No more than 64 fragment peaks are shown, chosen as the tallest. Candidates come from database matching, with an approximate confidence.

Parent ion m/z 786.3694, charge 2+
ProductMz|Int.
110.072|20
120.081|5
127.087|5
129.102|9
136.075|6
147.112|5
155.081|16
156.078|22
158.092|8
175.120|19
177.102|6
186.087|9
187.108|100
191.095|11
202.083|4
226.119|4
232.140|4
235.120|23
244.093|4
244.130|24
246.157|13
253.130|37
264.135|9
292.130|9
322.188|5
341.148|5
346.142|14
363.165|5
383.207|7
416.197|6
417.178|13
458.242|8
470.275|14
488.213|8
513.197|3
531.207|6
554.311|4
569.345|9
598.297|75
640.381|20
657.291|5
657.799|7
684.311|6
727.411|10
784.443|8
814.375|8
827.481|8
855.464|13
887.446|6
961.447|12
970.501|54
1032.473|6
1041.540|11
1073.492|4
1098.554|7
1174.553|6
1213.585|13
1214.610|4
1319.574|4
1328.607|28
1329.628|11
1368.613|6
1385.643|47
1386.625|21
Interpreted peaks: GP-CO internal = 127.087; GP internal = 155.081; y2 = 187.108; y3-H2O = 226.119; GAD internal = 244.093; y3 = 244.130; y4-H2O = 341.148; b4 = 470.275; y6-H2O = 513.197; y6 = 531.207; b5 = 569.345; b13-H2O 2+ = 598.297; b6 = 640.381; b15-H2O 2+ = 684.311; b7 = 727.411; b8 = 784.443; a9 = 827.481; b9 = 855.464; b10 = 970.501; b11 = 1041.540; b12 = 1098.554; b13 = 1213.585; b14 = 1328.607; b15-NH3 = 1368.613; b15 = 1385.643
Assignment: RLAEVASGADAGDDGPA (very high)
Molecular formula: C63H102N20O27 | Calculated mass: 1570.7223 Da | Error: +1.2 ppm | Cleavages seen: 12 of 16 | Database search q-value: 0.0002 | Protein match: Na(+)/H(+) antiporter NhaA (nhaA, A0ABY3Z116) | Species: Streptomyces rimosus

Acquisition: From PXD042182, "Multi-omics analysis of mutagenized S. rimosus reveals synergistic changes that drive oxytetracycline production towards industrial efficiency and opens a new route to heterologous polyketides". The analysed material came from Streptomyces rimosus subsp. rimosus. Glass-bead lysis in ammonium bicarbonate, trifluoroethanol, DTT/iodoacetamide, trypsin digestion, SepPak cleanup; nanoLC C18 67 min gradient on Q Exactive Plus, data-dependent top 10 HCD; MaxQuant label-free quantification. The sample: material: cells. Proteins were digested with trypsin. Multiply charged fragments may be listed at their singly charged m/z, since the data were charge-deconvoluted.